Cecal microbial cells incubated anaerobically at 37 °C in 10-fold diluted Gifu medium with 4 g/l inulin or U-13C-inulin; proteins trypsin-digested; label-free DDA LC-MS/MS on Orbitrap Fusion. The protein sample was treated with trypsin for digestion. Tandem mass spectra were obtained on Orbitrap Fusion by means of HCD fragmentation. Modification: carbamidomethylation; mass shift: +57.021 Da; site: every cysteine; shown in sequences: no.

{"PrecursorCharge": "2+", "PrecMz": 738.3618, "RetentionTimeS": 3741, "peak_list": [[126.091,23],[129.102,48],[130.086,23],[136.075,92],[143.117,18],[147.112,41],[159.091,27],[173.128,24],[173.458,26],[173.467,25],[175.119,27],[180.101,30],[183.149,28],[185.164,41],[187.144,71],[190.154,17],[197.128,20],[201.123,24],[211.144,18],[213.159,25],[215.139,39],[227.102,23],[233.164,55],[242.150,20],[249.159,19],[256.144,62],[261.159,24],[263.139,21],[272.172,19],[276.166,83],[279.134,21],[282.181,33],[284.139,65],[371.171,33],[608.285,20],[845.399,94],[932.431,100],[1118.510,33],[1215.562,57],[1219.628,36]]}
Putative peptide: IFPWSPEDIDTR
Estimated confidence: almost certain
Molecular formula: C68H98N16O21 | Calculated monoisotopic mass: 1474.7092 Da | Error: -0.1 ppm | Share of listed intensity explained: 37% | Backbone bonds with an ion: 6 of 11 | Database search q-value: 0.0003
Peak labels: 932.431 (y8), 845.399 (y7), 276.166 (y2), 1215.562 (y10), 233.164 (a2), 1118.510 (y9), 371.171 (int PWS), 159.091 (immonium W), 175.119 (y1), 261.159 (b2), 608.285 (y10^2)